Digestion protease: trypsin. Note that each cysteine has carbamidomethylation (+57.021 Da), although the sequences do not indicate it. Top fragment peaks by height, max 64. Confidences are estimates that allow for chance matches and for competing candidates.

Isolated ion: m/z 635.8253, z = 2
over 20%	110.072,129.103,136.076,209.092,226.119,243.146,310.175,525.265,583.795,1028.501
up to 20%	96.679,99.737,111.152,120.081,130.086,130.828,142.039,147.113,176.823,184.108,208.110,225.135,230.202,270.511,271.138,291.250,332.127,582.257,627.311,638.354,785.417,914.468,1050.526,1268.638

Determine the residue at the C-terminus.
Lysine, i.e. K.

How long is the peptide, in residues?
10 residues long.

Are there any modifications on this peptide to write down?
The answer is no.

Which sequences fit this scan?
NKNEFLSQYK (confidence 99%)

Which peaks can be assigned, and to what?
mz,ion
129.10,y1-H2O
226.12,b2-NH3
310.18,y2
1028.50,y8
525.27,y4
136.08,immonium Y
243.15,b2
147.11,y1
785.42,y6
627.31,precursor-NH3++
638.35,y5
130.09,y1-NH3
120.08,immonium F
914.47,y7
225.14,b2-H2O

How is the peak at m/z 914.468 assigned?
mz=914.468; ion=y7; description=the last 7 residues (EFLSQYK), charge 1+

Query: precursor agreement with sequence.
We calculate m/z 635.8250, so the error is +0.5 ppm.